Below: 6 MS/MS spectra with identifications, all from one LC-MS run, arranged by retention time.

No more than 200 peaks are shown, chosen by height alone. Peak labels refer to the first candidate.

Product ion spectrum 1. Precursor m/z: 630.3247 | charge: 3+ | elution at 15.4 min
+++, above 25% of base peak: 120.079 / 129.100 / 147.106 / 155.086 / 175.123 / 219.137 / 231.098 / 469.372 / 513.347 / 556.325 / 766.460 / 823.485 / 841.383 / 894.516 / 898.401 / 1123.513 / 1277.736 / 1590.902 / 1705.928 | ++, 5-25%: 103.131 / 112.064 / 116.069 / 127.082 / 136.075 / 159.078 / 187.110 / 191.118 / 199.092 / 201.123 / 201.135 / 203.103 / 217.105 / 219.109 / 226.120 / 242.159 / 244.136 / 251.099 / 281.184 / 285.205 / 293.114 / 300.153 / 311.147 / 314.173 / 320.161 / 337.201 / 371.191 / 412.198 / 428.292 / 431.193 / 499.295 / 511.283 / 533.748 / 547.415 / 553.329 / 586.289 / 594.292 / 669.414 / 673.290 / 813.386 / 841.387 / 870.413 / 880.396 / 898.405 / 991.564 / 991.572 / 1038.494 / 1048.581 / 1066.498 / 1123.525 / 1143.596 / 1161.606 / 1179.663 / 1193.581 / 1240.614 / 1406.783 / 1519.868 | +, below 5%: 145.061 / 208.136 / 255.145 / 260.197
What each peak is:
m/z 766.460: y8
m/z 823.485: y9
m/z 556.325: y6
m/z 898.401: b10
m/z 1123.513: b13
m/z 894.516: y10
m/z 841.383: b9
m/z 499.295: y5
m/z 226.120: internal-GPA
m/z 813.386: a9
m/z 673.290: b7
m/z 991.564: y11
m/z 1066.498: b12
m/z 870.413: a10
m/z 1048.581: y12
m/z 669.414: y7
m/z 1038.494: a12
m/z 880.396: b10-H2O
m/z 533.748: b12 2+
m/z 311.147: b3-H2O
m/z 145.061: a2
Candidate peptides: {"GDRGETGPAGPAGPIGPVGAR": "90%"}

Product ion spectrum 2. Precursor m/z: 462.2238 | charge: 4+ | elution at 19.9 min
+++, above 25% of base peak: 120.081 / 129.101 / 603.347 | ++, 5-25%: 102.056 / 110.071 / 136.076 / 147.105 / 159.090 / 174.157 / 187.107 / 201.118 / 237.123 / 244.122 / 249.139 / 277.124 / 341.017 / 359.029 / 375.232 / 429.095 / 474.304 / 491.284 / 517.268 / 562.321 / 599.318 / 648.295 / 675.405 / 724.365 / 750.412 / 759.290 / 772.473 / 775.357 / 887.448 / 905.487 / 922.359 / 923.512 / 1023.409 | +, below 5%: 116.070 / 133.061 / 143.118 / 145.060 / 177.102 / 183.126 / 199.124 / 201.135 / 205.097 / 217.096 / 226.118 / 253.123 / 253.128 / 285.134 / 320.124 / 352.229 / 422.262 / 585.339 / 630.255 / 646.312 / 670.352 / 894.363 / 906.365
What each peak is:
m/z 120.081: immonium F
m/z 562.321: y5
m/z 136.076: immonium Y
m/z 237.123: a2
m/z 110.071: immonium H
m/z 102.056: immonium E
m/z 1023.409: b8
m/z 675.405: y6
m/z 491.284: y4
m/z 116.070: y2-NH3 2+
m/z 894.363: b7
Candidate peptides: {"TYFHETDEFIADKTK isolated at M+1": "90%"}

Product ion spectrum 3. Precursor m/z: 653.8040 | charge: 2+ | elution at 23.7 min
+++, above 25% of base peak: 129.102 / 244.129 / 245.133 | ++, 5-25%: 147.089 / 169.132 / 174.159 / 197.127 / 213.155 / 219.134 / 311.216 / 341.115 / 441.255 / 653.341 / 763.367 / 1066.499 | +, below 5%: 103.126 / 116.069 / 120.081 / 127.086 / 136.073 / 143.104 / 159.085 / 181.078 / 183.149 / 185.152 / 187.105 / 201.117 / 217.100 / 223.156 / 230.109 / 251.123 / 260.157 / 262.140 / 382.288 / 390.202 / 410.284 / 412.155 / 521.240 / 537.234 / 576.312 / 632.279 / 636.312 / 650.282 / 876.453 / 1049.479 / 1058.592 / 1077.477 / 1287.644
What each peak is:
m/z 244.129: y2-H2O
m/z 129.102: y1-H2O
m/z 245.133: y2-H2O iso1
m/z 763.367: y6
m/z 876.453: y7
m/z 650.282: y5
m/z 521.240: y4
m/z 262.140: y2
m/z 390.202: y3
m/z 632.279: y5-H2O
Candidate peptides: {"ENDALLEMQDK isolated at M+1": "99%"}

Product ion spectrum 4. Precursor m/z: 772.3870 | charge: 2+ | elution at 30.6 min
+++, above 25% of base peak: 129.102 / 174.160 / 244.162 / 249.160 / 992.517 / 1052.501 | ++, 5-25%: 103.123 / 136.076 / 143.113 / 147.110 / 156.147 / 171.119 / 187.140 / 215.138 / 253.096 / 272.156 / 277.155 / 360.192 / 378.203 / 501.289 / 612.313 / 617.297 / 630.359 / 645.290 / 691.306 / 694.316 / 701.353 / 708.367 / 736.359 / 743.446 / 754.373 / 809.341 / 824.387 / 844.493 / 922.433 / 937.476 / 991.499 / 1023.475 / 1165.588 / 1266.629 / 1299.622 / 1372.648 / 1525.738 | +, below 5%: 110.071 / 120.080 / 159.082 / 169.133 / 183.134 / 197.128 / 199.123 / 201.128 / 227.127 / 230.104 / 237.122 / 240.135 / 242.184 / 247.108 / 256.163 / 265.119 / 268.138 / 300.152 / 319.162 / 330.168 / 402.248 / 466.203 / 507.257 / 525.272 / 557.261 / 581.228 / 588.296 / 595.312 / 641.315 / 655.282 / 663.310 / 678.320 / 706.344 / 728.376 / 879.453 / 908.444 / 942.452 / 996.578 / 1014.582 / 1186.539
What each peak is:
m/z 129.102: y1-H2O
m/z 244.162: y2
m/z 249.160: a2
m/z 1052.501: y9
m/z 136.076: immonium Y
m/z 1266.629: y11
m/z 277.155: b2
m/z 1165.588: y10
m/z 360.192: b3-H2O
m/z 937.476: y8
m/z 378.203: b3
m/z 824.387: y7
m/z 1299.622: b11
m/z 110.071: immonium H
m/z 466.203: internal-DNVH
m/z 330.168: internal-TID
m/z 595.312: y5
m/z 706.344: y12-H2O 2+
m/z 641.315: b11-H2O 2+
m/z 588.296: b5-H2O
Candidate peptides: {"IYTIDLDNVHDPK isolated at M+1": "90%"}

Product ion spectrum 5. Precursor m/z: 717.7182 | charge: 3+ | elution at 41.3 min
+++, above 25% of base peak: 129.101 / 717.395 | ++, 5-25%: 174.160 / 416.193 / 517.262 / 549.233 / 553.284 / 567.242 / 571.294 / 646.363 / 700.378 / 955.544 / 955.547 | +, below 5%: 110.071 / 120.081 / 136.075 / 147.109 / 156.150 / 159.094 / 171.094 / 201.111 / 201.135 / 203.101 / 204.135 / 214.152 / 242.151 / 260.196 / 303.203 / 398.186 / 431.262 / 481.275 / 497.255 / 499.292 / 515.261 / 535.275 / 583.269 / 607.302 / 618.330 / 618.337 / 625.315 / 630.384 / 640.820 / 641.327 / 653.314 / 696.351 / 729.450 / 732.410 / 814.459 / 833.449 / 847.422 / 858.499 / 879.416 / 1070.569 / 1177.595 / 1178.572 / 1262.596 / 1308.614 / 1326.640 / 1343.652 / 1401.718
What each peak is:
m/z 129.101: y1-H2O
m/z 955.547: y8
m/z 1177.595: b11-H2O
m/z 729.450: y6
m/z 1178.572: b11-NH3
m/z 214.152: a2
m/z 858.499: y7
m/z 618.337: b6-H2O
m/z 110.071: immonium H
m/z 1401.718: y12
m/z 630.384: y5
m/z 1070.569: y9
m/z 242.151: b2
m/z 833.449: b8-NH3
m/z 732.410: b7-NH3
m/z 481.275: b5-H2O
m/z 260.196: y2
m/z 499.292: b5
Candidate peptides: {"QLVSAHLTETDPEVEQIIK isolated at M+1": "99%"}

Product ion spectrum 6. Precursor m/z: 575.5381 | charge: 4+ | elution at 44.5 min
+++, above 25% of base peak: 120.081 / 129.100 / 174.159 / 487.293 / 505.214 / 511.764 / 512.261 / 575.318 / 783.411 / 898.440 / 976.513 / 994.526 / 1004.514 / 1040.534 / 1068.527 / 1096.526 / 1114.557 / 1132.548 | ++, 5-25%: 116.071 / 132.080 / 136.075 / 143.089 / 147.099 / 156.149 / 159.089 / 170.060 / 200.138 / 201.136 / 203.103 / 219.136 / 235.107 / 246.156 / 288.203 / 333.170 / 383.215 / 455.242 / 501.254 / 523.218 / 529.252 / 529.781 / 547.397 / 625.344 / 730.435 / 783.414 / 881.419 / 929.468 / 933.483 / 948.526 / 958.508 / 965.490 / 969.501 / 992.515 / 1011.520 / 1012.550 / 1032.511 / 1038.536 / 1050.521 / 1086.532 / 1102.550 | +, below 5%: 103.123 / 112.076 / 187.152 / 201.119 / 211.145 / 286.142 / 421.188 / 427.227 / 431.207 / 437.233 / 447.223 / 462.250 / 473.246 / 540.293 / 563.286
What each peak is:
m/z 898.440: b7
m/z 120.081: immonium F
m/z 512.261: y4
m/z 783.411: y7
m/z 159.089: immonium W
m/z 625.344: y5
m/z 881.419: b7-NH3
m/z 383.215: y3
m/z 783.414: b6
m/z 1011.520: y9
m/z 246.156: y2
m/z 563.286: y10 2+
m/z 286.142: internal-LDG
Candidate peptides: {"WTRPLEDFGANLDGTLEHAR isolated at M+1": "99%"}

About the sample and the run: Digest: trypsin.